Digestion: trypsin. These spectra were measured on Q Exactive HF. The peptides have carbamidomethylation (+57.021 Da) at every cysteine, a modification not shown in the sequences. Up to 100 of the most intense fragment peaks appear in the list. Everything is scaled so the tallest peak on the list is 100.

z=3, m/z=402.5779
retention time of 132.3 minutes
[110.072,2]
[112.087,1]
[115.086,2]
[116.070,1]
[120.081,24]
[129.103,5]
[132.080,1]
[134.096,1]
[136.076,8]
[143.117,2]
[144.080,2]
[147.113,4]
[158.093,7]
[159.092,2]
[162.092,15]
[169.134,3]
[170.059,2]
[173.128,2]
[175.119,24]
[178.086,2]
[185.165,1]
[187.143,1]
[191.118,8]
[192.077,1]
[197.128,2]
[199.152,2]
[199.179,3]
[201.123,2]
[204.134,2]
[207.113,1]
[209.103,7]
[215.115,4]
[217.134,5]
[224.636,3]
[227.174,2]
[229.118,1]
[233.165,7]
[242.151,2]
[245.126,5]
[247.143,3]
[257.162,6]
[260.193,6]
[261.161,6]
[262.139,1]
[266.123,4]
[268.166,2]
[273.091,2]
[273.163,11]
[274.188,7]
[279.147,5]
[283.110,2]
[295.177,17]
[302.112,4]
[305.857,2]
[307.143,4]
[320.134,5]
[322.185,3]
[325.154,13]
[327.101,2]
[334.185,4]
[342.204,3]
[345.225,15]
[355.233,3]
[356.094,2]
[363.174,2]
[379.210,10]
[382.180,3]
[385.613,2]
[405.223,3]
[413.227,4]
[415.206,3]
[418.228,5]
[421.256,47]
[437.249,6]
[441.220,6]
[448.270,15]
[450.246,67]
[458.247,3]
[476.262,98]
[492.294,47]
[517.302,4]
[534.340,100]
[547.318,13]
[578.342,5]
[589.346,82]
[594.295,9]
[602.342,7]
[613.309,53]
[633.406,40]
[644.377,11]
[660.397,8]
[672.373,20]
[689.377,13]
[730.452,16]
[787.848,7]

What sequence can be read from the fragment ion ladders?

The precursor ion at m/z 402.5779 carries charge 3+, so its neutral mass is 1204.712 Da.

The y series goes from the C-terminus, and its starting value is water plus a proton (19.018):
y1 175.119: +156.101 = R
y2 274.188: +99.069 = V
y3 421.256: +147.068 = F
y4 534.340: +113.084 = L/I
y5 633.406: +99.066 = V
Last y -> MH+ (whole peptide): 572.31 = residues left unassigned

Here is the b series, read from the N-terminus and starting from a proton (1.007):
b2 209.103: +208.096 = possibly A + H
b3 266.123: +57.020 = G
b4 363.174: +97.051 = P
b5 476.262: +113.088 = L/I

b 476.262 plus y 633.406 differs from the neutral mass plus two protons by 97.06 = P

What the steps support is [208.096 Da]GPLPVLFVR; they leave the rest open. I and L are not distinguished.

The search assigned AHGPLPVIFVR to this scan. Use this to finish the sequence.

The gap of 208.096 is AH, calculated 208.096.
Peptide mass: 1204.708 Da (calculated).

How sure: 99%
What each peak is: immonium H (110.07); immonium R-NH3 (112.09); immonium F (120.08); y1-NH3 (158.09); int. PV-CO (169.13); y1 (175.12); int. PV (197.13); b2 (209.10); int. IF-CO (233.17); int. FV (247.14); y2-NH3 (257.16); int. IF (261.16); b3 (266.12); int. GPL (268.17); y2 (274.19); b4 (363.17); int. HGPL (405.22); y3 (421.26); a5 (448.27); b5-H2O (458.25); b5 (476.26); y4 (534.34); y5 (633.41)